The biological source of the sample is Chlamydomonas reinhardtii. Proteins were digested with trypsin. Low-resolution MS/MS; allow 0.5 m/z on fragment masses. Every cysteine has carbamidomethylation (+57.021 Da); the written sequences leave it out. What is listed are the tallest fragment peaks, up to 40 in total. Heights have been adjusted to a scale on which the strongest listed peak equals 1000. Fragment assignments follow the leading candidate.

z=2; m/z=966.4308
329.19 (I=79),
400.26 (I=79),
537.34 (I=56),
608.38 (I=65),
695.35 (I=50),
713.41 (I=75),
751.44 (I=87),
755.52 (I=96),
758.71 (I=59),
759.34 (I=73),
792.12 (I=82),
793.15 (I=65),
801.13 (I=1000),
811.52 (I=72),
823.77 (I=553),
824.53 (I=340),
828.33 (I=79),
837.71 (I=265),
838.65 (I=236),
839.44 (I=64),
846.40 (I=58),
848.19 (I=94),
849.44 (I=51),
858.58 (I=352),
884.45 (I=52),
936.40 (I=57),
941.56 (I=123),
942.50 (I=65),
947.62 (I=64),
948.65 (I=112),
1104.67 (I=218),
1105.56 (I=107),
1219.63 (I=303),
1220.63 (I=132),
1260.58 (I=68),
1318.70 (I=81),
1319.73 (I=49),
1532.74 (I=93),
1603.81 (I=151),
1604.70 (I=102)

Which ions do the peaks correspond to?
y3 +PGR at 329.19, y4 +A at 400.26, y5 +H at 537.34, y6 +A at 608.38, y7 +F at 755.52, y8 +E at 884.45, y9 +G at 941.56, y10 +Y at 1104.67, y11 +D at 1219.63, y12 +V at 1318.70, y15^2 +PNA at 801.13, y16^2 +D at 858.58, b7 at 713.41, b8 +D at 828.33, b14 at 1532.74, b15 +A at 1603.81, y15-H2O^2 at 792.12, y16-H2O^2 at 849.44, b7-H2O at 695.35, b8-NH3 at 811.52, y9 M+1 at 942.50, y10 M+1 at 1105.56, y11 M+1 at 1220.63, y12 M+1 at 1319.73, b15 M+1 at 1604.70

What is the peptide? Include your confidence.
TDDPNAVDYGEFAHAPGR
Probability: 99%